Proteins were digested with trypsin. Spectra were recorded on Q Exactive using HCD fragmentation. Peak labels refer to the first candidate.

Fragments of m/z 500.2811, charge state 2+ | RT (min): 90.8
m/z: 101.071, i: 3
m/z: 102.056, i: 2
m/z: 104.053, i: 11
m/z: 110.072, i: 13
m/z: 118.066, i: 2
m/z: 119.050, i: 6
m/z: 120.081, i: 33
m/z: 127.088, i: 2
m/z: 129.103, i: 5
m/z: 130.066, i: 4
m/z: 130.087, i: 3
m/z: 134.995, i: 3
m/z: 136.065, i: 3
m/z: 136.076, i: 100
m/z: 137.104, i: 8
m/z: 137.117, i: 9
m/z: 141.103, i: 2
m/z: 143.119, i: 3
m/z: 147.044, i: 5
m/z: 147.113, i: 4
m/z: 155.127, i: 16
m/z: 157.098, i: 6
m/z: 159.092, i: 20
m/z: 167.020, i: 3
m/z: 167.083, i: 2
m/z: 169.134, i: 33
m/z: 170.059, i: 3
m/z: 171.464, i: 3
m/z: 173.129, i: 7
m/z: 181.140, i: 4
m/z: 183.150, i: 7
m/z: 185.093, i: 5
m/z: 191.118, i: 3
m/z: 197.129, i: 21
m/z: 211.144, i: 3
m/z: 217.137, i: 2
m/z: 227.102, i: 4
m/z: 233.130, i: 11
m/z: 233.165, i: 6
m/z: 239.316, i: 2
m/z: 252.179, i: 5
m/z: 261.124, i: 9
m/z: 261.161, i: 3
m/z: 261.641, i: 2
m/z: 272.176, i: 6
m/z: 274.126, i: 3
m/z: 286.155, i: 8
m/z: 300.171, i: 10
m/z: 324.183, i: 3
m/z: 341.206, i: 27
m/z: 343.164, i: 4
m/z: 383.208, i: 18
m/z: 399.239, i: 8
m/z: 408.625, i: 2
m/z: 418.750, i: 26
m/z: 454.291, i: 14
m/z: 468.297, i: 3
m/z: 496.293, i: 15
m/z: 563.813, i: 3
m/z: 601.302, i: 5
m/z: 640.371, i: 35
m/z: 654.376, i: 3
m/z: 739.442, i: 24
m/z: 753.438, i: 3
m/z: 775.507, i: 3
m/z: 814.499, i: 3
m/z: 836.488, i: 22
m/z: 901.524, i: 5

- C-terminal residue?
  K, that is, lysine.

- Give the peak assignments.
  136.076: Imm-Y, 640.371: y4+, 169.134: PV-CO internal, 341.206: y2+, 418.750: y6++, 739.442: y5+, 836.488: y6+, 197.129: PV internal, 159.092: Imm-W, 383.208: PVW internal, 155.127: y1+, 496.293: PVWL internal, 454.291: y3+, 233.130: a2+, 300.171: WL internal, 137.117: y1-H2O+, 261.124: b2+, 286.155: VW internal, 399.239: VWL internal, 272.176: WL-CO internal, 324.183: y2-NH3+

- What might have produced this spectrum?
  1. YPVWLWK(+8) (confidence 99%)

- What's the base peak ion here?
  It is Imm-Y at m/z 136.076: the immonium ion of tyrosine.

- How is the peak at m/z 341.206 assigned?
  That peak, m/z 341.206, is y2+: the last 2 residues (WK), charge 1+.